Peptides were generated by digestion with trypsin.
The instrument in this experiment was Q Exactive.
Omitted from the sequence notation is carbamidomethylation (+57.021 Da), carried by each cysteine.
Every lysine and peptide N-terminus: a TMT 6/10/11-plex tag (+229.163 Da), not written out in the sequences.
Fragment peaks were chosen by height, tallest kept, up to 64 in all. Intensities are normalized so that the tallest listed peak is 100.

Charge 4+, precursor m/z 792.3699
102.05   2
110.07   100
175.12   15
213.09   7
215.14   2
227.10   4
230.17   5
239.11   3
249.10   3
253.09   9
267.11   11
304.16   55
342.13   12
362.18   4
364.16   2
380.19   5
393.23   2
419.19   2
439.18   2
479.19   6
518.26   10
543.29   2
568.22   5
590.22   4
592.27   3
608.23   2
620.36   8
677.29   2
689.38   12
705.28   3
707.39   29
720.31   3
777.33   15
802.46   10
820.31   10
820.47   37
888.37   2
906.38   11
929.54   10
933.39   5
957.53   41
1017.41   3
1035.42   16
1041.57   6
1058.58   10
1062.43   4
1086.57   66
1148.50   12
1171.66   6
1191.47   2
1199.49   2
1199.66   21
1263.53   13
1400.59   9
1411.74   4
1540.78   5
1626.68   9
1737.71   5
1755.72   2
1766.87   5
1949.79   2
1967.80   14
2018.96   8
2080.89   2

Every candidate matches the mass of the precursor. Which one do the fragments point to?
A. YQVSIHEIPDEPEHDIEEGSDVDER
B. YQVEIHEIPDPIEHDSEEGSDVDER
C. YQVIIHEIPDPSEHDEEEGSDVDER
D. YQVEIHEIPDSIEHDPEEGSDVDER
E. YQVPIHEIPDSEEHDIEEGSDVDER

Answer: A
The b and y ion matches total 26 for A, 10 for B, 10 for C, 12 for D and 15 for E.

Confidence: almost certain
Assignments:
175.12 y1
304.16 y2
419.19 y3
518.26 y4
720.31 y6
777.33 y7
906.38 y8
1035.42 y9
1148.50 y10
1263.53 y11
1400.59 y12
1626.68 y14
1755.72 y15
1967.80 y17
2080.89 y18
393.23 b1
620.36 b3
707.39 b4
820.47 b5
957.53 b6
1086.57 b7
1199.66 b8
1411.74 b10
1540.78 b11
1766.87 b13
2018.96 b15
888.37 y8-H2O
1017.41 y9-H2O
1737.71 y15-H2O
1949.79 y17-H2O
689.38 b4-H2O
802.46 b5-H2O
929.54 a6
1058.58 a7
1171.66 a8
213.09 int(PD)
227.10 int(EP)
239.11 int(HE-CO)
249.10 int(HE-H2O)
253.09 int(HD)
267.11 int(HE)
342.13 int(PDE)
362.18 int(IHE-H2O)
364.16 int(PEH)
380.19 int(IHE)
439.18 int(PDEP)
479.19 int(PEHD)
568.22 int(PDEPE)
592.27 int(PEHDI)
705.28 int(PDEPEH)
102.05 E immonium
110.07 H immonium
230.17 whole tag